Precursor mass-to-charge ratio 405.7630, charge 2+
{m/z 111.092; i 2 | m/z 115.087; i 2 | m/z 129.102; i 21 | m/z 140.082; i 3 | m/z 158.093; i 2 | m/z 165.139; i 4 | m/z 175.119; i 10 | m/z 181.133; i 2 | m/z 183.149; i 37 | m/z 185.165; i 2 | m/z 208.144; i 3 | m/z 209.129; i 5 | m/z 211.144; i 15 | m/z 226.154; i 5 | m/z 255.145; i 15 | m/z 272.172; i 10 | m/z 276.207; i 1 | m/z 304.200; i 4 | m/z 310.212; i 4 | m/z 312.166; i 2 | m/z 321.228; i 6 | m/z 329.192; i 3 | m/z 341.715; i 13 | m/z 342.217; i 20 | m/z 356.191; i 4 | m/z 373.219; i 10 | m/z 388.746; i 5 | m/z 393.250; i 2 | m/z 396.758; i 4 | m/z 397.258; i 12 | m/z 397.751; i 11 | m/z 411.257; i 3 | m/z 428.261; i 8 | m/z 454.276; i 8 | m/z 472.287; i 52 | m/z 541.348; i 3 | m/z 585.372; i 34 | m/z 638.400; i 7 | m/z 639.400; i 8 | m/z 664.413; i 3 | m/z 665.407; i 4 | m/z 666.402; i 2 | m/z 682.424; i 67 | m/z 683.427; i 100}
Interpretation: KPIVTPR 0.80; else KPLVTPR 0.15
Neutral mass: 809.511 Da
Fragment annotation, assuming the first:
ion	m/z
y1-NH3	158.093
y1	175.119
b2-H2O	208.144
b2-NH3	209.129
b4-NH3^2+	211.144
b2	226.154
y2-NH3	255.145
y2	272.172
int PIV	310.212
b3-H2O	321.228
y6^2+	341.715
y3-NH3	356.191
y3	373.219
precursor-H2O^2+	396.758
int PIVT	411.257
y4-H2O	454.276
y4	472.287
y5	585.372
y6-H2O	664.413
y6	682.424

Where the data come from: This sample is of Homo sapiens origin. Method used for fragmentation: HCD.